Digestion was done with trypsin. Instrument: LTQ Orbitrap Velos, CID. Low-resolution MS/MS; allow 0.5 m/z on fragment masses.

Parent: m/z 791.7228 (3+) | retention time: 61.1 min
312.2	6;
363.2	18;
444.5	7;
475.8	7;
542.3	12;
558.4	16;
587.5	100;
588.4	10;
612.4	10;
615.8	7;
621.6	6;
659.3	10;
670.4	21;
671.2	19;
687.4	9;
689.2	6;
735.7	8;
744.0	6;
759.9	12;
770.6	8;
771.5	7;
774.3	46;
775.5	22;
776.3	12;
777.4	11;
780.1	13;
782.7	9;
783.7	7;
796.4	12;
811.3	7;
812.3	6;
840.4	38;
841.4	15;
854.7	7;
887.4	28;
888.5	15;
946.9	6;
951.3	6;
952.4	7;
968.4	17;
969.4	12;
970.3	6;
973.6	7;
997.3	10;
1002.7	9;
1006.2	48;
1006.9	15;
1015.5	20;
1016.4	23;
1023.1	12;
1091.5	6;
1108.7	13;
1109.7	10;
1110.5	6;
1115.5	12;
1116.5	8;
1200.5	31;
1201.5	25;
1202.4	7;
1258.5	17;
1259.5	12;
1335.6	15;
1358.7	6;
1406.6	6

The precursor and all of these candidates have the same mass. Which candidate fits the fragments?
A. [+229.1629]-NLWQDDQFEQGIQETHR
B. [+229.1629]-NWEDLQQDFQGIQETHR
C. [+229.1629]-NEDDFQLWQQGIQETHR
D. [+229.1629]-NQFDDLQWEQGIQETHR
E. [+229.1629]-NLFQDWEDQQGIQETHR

[+229.1629]-NWEDLQQDFQGIQETHR, labeled B.

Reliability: 99%
Ion assignments: b4 at 774.3; y7 at 840.4; b5 at 887.4; b4 isotope at 775.5; y5 at 670.4; b6 or y16++ at 1015.5; b8 at 1258.5; y8 at 968.4; y9++ at 558.4; y7 isotope at 841.4; b5 isotope at 888.5; y16-NH3++ or y16-H2O++ at 1006.9; y8 isotope at 969.4; b8 isotope at 1259.5; y9 at 1115.5; y4 at 542.3; b3 at 659.3; y9 isotope at 1116.5; y8-H2O++ at 475.8; y10++ at 615.8; y11 at 1358.7; y12++ at 744.0; y2 at 312.2